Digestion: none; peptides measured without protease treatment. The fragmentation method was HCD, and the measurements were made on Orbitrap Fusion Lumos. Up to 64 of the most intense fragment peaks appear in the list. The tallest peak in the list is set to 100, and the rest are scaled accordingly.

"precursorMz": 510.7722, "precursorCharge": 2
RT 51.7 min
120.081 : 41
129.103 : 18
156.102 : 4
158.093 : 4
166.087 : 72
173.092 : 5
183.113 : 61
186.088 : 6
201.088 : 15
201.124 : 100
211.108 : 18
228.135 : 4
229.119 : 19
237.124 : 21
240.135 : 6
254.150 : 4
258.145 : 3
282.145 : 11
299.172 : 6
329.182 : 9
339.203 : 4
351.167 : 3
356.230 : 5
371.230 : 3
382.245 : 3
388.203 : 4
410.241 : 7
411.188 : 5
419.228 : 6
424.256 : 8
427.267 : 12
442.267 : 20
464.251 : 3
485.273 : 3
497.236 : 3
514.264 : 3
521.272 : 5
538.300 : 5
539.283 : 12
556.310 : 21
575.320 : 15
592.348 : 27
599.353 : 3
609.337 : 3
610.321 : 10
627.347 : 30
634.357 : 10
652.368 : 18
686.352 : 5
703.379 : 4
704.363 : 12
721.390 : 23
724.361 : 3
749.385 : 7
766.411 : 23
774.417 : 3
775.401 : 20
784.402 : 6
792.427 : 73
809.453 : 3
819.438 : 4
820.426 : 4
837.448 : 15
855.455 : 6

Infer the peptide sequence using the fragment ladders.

The neutral mass is 1019.530 Da for the 2+ precursor at m/z 510.7722.

y series from the C-terminal end, starting value H2O + H+ (19.018):
y1 166.087: +147.069 = F
y2 237.124: +71.037 = A
y3 351.167: +114.043 = N
y4 464.251: +113.084 = L/I
y5 592.348: +128.097 = K
y6 721.390: +129.042 = E
y7 792.427: +71.037 = A
From the final y ion to the full peptide (MH+): 228.11 = a mass that would fit D + L/I, or E + V, or M + P

b series from the N-terminal end, starting value H+ (1.007):
b2 229.119: +228.112 = a mass that would fit D + L/I, or E + V, or M + P
b? 855.455: +626.336 = an unresolved gap
Remainder from the last b ion to MH+ minus water: 147.07 = F

Partial sequence: (228.112 Da)AEKLNAF. Leu and Ile weigh the same, so both are written L.

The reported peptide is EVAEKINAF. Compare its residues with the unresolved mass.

- EV: calculated 228.111, observed 228.112
The whole peptide comes to 1019.529 Da, against 1019.530 measured.

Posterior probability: 99%
Matched peaks: 166.087: y1, 237.124: y2, 351.167: y3, 464.251: y4, 592.348: y5, 721.390: y6, 792.427: y7, 229.119: b2, 855.455: b8, 575.320: y5-NH3, 703.379: y6-H2O, 704.363: y6-NH3, 774.417: y7-H2O, 775.401: y7-NH3, 388.203: y7-NH3^2, 211.108: b2-H2O, 282.145: b3-H2O, 411.188: b4-H2O, 539.283: b5-H2O, 652.368: b6-H2O, 766.411: b7-H2O, 837.448: b8-H2O, 419.228: b8-H2O^2, 201.124: a2, 158.093: internal-NA-CO, 173.092: internal-AE-CO, 186.088: internal-NA, 201.088: internal-AE, 228.135: internal-IN, 240.135: internal-EK-H2O, 258.145: internal-EK, 299.172: internal-INA, 329.182: internal-AEK, 356.230: internal-KIN, 371.230: internal-EKI, 427.267: internal-KINA, 442.267: internal-AEKI, 485.273: internal-EKIN, 120.081: immonium F